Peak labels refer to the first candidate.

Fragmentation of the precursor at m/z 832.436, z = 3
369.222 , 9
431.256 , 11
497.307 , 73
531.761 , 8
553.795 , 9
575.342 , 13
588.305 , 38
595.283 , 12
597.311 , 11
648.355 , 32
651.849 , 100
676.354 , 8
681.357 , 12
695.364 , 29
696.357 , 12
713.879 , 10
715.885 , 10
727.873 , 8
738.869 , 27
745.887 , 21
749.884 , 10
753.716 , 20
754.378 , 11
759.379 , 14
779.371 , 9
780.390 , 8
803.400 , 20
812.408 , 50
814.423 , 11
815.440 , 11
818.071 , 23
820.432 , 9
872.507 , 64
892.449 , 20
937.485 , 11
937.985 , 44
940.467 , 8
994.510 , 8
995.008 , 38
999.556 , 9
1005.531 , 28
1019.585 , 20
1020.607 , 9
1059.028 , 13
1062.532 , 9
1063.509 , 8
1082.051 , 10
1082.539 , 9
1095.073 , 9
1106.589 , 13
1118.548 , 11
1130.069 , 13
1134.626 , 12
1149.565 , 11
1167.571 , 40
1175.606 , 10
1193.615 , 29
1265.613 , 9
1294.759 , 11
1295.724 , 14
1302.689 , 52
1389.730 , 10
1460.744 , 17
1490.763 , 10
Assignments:
575.342	y5
872.507	y8 +PTV
1019.585	y9 +F
1302.689	y12 +PAD
651.849	y12++
1389.730	y13 +S
695.364	y13++
1490.763	y14 +T
745.887	y14++
779.371	b7
892.449	b8 +L
1005.531	b9 +I
1106.589	b10 +T
553.795	b10++
1193.615	b11 +S
597.311	b11++
681.357	b13++ +PA
738.869	b14++ +D
812.408	b15++ +F
1082.051	b20++
1175.606	b11-H2O
588.305	b11-H2O++
803.400	b15-H2O++
Rank 1: LHENGIDLITSPADFPTVLESVK 0.90
Mods: none
Chemical formula: C112H179N27O37
Calculated mass: 2494.2955 Da
Matched intensity: 49%
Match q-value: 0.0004
Neutral mass: 2494.286 Da
Stretches of unproven order: L1-D7, P12-A13, P16-V18, L19-E20, S21-K23

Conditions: Peptides were generated by digestion with trypsin. Spectra were acquired by CID fragmentation; the instrument was LTQ Orbitrap Velos.